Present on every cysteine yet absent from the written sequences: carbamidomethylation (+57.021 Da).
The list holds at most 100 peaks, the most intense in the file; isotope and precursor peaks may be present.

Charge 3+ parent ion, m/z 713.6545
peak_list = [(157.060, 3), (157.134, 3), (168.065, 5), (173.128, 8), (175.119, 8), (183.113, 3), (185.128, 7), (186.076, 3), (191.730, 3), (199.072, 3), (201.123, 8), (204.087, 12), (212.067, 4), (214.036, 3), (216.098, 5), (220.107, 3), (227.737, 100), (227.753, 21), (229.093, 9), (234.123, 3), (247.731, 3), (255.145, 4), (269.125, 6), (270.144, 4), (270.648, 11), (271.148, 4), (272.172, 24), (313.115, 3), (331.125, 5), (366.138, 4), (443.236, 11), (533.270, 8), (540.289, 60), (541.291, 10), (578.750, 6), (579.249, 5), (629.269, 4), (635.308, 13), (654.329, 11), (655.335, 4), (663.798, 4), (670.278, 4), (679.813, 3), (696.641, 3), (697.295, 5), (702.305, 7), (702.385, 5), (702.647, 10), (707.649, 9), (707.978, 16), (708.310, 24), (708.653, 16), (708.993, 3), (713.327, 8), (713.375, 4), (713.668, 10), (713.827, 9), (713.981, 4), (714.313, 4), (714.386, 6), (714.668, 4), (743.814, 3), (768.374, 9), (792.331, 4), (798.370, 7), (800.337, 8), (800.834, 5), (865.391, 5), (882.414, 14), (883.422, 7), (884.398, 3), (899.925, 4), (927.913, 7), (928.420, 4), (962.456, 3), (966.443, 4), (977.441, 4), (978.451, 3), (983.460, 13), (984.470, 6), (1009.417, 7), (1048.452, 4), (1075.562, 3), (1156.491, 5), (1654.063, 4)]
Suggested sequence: LSSQDSYNNFTNNNPGNPR
Chance of being right: 99%
Modifications: none
Formula: C88H131N29O34
Calculated mass: 2137.9413 Da
Cleavages seen: 11 of 18
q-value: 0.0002
Neutral mass: 2137.942 Da
Residues the ladder does not order: L1-S2, S3-Y7, G16-N17
Assignments: 173.128 (a2), 175.119 (y1), 183.113 (b2-H2O), 201.123 (b2), 216.098 (internal-SQ), 229.093 (internal-NN), 255.145 (y2-NH3), 269.125 (internal-NPG), 270.144 (b3-H2O), 270.648 (y5 2+), 271.148 (y5 2+ M+1), 272.172 (y2), 313.115 (internal-SQD-H2O), 331.125 (internal-SQD), 443.236 (y4), 540.289 (y5), 541.291 (y5 M+1), 654.329 (y6), 655.335 (y6 M+1), 679.813 (y12 2+), 707.649 (p-H2O 3+), 707.978 (p-NH3 3+), 708.310 (p-NH3 3+ M+1), 768.374 (y7), 865.391 (y8-NH3), 882.414 (y8), 883.422 (y8 M+1), 966.443 (y9-NH3), 983.460 (y9), 984.470 (y9 M+1), 1009.417 (b9), 1156.491 (b10)

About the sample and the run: Digest: trypsin. Fragmentation: HCD.